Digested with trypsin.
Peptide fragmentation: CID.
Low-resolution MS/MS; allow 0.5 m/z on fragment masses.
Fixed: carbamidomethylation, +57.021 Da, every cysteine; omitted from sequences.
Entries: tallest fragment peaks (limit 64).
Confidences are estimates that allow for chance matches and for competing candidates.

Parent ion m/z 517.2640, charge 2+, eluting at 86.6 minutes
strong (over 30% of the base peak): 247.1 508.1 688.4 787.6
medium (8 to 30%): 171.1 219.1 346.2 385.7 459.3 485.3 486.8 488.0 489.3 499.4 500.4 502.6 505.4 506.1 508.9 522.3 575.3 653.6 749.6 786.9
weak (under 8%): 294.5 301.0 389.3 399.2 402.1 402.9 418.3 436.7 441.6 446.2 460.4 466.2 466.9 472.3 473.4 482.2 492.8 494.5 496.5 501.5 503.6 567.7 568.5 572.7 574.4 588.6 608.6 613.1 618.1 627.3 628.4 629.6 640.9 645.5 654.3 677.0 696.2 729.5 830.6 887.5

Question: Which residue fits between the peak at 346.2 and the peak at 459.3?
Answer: The spacing of 113.1 matches leucine or isoleucine (L/I), whose residue mass is 113.1.

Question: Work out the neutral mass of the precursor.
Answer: Mass (neutral) 1032.513 Da, computed as (m/z − 1.00728) × 2.

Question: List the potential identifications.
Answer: DMVLDAIEK
Est. probability: 0.99

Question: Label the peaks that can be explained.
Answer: 389.3 (y3); 575.3 (y5); 688.4 (y6); 787.6 (y7); 247.1 (b2); 346.2 (b3); 459.3 (b4); 574.4 (b5); 887.5 (b8); 627.3 (b6-H2O); 219.1 (a2); 508.1 (precursor-H2O 2+)